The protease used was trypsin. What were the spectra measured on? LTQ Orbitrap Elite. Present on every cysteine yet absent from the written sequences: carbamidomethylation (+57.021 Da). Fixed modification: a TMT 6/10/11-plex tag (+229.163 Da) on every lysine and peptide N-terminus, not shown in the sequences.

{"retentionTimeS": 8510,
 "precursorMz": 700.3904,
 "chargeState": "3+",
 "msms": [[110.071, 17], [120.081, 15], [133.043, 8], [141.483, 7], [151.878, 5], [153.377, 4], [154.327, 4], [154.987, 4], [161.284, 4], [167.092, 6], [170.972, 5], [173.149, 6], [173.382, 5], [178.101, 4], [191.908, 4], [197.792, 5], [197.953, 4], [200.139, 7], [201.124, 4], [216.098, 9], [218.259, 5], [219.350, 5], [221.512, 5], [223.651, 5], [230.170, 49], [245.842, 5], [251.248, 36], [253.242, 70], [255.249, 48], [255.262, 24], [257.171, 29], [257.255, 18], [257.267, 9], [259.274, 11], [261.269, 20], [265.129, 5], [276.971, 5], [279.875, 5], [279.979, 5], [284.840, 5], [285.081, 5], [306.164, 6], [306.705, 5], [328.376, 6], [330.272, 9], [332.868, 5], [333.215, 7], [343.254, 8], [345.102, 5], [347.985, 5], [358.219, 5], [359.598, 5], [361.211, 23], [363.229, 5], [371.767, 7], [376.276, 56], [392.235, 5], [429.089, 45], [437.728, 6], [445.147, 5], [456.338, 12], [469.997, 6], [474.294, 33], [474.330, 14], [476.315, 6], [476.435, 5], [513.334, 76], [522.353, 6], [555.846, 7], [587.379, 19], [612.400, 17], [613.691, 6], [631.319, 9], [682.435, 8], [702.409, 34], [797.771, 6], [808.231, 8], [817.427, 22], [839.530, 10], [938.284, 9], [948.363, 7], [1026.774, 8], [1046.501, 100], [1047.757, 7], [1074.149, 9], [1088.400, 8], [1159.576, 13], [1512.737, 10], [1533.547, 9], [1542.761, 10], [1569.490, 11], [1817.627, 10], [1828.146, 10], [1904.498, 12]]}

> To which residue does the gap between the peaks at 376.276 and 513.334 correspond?
That is a gap of 137.058, so it matches histidine (H) (residue mass 137.059).

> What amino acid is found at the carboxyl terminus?
K (lysine).

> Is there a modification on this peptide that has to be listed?
No, nothing to report.

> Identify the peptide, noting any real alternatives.
MILDDGGDLTNLVHK (confidence 99%)

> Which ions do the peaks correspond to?
immonium H (110.071), tag ion (230.170), y2^2+ (257.171), y3^2+ (306.705), a1 (333.215), DDGG internal (345.102), b1 (361.211), y1 (376.276), b2 (474.294), y2 (513.334), b3 (587.379), y3 (612.400), b4 (702.409), b5 (817.427), y5 (839.530), b8 (1046.501), b9 (1159.576)

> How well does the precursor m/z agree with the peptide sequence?
Since the calculated m/z is 700.3906, the error works out to -0.2 ppm.

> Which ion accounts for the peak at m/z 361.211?
The identity of the m/z 361.211 peak is b1: the first residue (M), charge 1+.

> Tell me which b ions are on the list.
b1, b2, b3, b4, b5, b8 and b9.